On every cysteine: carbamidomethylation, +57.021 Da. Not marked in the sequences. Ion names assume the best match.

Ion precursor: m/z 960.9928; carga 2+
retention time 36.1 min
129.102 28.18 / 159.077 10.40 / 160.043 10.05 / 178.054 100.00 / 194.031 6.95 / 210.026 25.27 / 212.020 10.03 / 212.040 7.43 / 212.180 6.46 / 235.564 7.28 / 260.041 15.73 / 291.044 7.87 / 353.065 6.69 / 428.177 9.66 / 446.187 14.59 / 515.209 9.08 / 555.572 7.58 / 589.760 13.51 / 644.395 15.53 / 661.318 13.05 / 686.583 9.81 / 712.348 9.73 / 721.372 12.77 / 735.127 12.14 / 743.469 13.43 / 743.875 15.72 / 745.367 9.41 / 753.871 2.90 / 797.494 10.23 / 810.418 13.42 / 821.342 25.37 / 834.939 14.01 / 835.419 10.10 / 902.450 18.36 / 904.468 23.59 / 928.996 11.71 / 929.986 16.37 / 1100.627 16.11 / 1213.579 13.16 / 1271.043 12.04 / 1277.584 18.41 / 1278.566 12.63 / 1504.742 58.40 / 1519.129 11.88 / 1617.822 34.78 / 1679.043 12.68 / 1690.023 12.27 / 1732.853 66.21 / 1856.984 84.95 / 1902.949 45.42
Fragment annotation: y6 644.395 | y7 +V 743.469 | y10 +PLM(+15.99) 1100.627 | b2 +TG 159.077 | b5 +TGE 446.187 | b7 +SK 661.318 | b8 +C 821.342 | b11^2+ +PLM(+15.99) 589.760 | b12 +V 1277.584 | b14 +KV 1504.742 | b15 +L 1617.822 | b16 +D 1732.853 | b17^2+ +A 902.450 | b5-H2O 428.177 | b6-H2O 515.209 | b12-CH4SO 1213.579 | b14-H2O^2+ 743.875 | prec-CH4SO^2+ 928.996
Proposed peptide: TGTGESKCPLM(+15.99)VKVLDAV - 99%
PTMs: oxidation on M11
Molecular formula: C81H141N21O28S2
Theoretical neutral mass: 1919.9696 Da
Cleavages seen: 10 of 17
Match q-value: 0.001
Protein: Transthyretin (TTR, P02766)
Protein positions: 23-40
Stretches of unproven order: T1-G2, T3-E5, S6-K7, P9-M11, K13-V14

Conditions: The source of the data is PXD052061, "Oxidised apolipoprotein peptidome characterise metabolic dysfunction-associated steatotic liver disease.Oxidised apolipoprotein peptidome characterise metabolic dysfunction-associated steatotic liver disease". Sample origin: Homo sapiens. The sample: material: serum. Undigested sample; no protease applied. The measurements were made on Q Exactive.